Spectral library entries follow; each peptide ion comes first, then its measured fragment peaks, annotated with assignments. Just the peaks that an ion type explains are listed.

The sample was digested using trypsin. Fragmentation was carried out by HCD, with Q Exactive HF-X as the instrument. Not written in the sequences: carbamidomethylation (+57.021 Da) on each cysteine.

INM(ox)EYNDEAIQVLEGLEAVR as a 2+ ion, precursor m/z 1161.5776
101.073 Th, 13 (imm(Q))
175.122 Th, 37 (y1)
214.158 Th, 20 (internal IQ-CO)
228.137 Th, 21 (b2)
242.153 Th, 27 (internal IQ)
262.090 Th, 11 (internal NM(ox))
274.191 Th, 14 (y2)
277.089 Th, 15 (internal M(ox)E)
345.229 Th, 29 (y3)
375.175 Th, 22 (b3)
391.134 Th, 16 (internal NM(ox)E)
474.274 Th, 35 (y4)
504.221 Th, 23 (b4)
554.199 Th, 19 (internal NM(ox)EY)
587.360 Th, 11 (y5)
644.381 Th, 75 (y6)
667.281 Th, 14 (b5)
773.427 Th, 52 (y7)
886.511 Th, 94 (y8)
985.582 Th, 58 (y9)
1079.418 Th, 15 (b9-NH3)
1096.431 Th, 12 (b9)
1113.642 Th, 100 (y10)
1226.731 Th, 54 (y11)
1297.760 Th, 49 (y12)
1426.808 Th, 27 (y13)
1655.875 Th, 29 (y15)
1818.965 Th, 15 (y16)
Match confidence: strong

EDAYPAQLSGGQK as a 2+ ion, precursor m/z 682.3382
102.057 Th, 2 (a1)
129.104 Th, 2 (y1-H2O)
136.078 Th, 40 (imm(Y))
141.104 Th, 2 (internal PA-CO)
147.115 Th, 2 (y1)
169.100 Th, 3 (internal PA)
217.085 Th, 2 (a2)
227.070 Th, 5 (b2-H2O)
245.080 Th, 20 (b2)
288.123 Th, 1 (a3)
297.160 Th, 6 (internal PAQ)
298.108 Th, 16 (b3-H2O)
316.118 Th, 49 (b3)
332.198 Th, 1 (y3)
389.220 Th, 5 (y4)
410.246 Th, 2 (internal PAQL)
434.736 Th, 2 (y9-NH3++)
443.249 Th, 25 (y9++)
451.189 Th, 8 (a4)
461.173 Th, 2 (b4-H2O)
476.253 Th, 10 (y5)
479.183 Th, 3 (b4)
497.282 Th, 1 (internal PAQLS)
524.782 Th, 6 (y10++)
589.339 Th, 9 (y6)
700.373 Th, 3 (y7-NH3)
717.398 Th, 6 (y7)
788.436 Th, 9 (y8)
867.478 Th, 2 (y9-H2O)
868.467 Th, 4 (y9-NH3)
885.491 Th, 100 (y9)
1048.555 Th, 6 (y10)
1119.588 Th, 3 (y11)
Match confidence: very strong

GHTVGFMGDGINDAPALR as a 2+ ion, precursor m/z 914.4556
120.083 Th, 45 (imm(F))
175.121 Th, 47 (y1)
195.090 Th, 100 (b2)
278.129 Th, 24 (b3-H2O)
288.206 Th, 30 (y2)
296.139 Th, 72 (b3)
301.119 Th, 27 (internal NDA)
377.197 Th, 28 (b4-H2O)
395.209 Th, 23 (b4)
456.299 Th, 21 (y4)
527.337 Th, 60 (y5)
599.305 Th, 25 (b6)
730.339 Th, 27 (b7)
905.449 Th, 57 (p-H2O++)
905.935 Th, 48 (p-NH3++)
926.520 Th, 42 (y9)
1098.560 Th, 49 (y11)
1229.619 Th, 35 (y12)
1433.702 Th, 64 (y14)
1532.783 Th, 28 (y15)
1633.813 Th, 21 (y16)
Match confidence: very strong

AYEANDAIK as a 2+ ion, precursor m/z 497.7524
102.057 Th, 3 (imm(E))
129.104 Th, 11 (y1-H2O)
130.088 Th, 9 (y1-NH3)
136.078 Th, 83 (imm(Y))
147.115 Th, 15 (y1)
201.090 Th, 1 (internal EA)
207.116 Th, 100 (a2)
235.111 Th, 24 (b2)
260.200 Th, 6 (y2)
265.122 Th, 7 (internal YE-CO)
293.118 Th, 6 (internal YE)
301.118 Th, 5 (internal AND)
331.238 Th, 8 (y3)
364.157 Th, 3 (b3)
372.157 Th, 6 (internal ANDA)
446.267 Th, 9 (y4)
462.232 Th, 2 (y8++)
560.312 Th, 5 (y5)
631.349 Th, 28 (y6)
742.382 Th, 9 (y7-H2O)
760.393 Th, 52 (y7)
923.463 Th, 3 (y8)
Match confidence: very strong